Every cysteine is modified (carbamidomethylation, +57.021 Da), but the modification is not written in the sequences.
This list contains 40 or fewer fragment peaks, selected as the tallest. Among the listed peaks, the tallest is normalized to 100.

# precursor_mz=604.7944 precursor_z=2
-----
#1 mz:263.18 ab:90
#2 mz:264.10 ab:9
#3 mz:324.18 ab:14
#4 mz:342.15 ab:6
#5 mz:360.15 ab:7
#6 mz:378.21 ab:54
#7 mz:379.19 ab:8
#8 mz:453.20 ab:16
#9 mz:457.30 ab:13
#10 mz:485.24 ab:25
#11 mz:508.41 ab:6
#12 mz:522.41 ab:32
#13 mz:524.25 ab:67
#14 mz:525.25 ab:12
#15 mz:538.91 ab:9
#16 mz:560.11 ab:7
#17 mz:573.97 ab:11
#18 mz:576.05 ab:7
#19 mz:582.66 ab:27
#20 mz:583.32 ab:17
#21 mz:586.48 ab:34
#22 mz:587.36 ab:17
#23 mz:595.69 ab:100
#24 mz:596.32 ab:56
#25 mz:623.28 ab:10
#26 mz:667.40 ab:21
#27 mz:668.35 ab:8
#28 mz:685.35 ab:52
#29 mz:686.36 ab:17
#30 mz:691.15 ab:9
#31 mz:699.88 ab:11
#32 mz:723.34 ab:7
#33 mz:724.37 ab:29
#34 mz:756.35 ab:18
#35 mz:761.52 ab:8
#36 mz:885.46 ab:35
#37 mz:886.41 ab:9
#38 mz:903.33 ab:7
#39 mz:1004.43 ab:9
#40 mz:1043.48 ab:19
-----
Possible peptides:
1) NQLETVAEGTF (prob. 0.99)
Chemical formula: C52H81N13O20 | Share of listed intensity explained: 56% | Backbone bonds with an ion: 6 of 10 | Protein's organism: Homo sapiens | Neutral mass: 1207.574 Da | Order not fixed by the main ion series: N1-E4, G9-T10
Identified fragments: y3 (324.18) | y4 (453.20) | a4 (457.30) | b4 (485.24) | y5 (524.25) | y5 13C (525.25) | b5 (586.48) | b5 13C (587.36) | p-H2O++ (595.69) | y6 (623.28) | b6-H2O (667.40) | b6 (685.35) | b6 13C (686.36) | y7 (724.37) | b7 (756.35) | b8 (885.46) | b8 13C (886.41) | b10 (1043.48)

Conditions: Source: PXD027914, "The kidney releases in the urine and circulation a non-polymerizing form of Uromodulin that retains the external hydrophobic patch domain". Sample origin: Homo sapiens. Digestion enzyme: chymotrypsin. Fragmented using CID. MS2 resolution: low (0.5 m/z tolerance).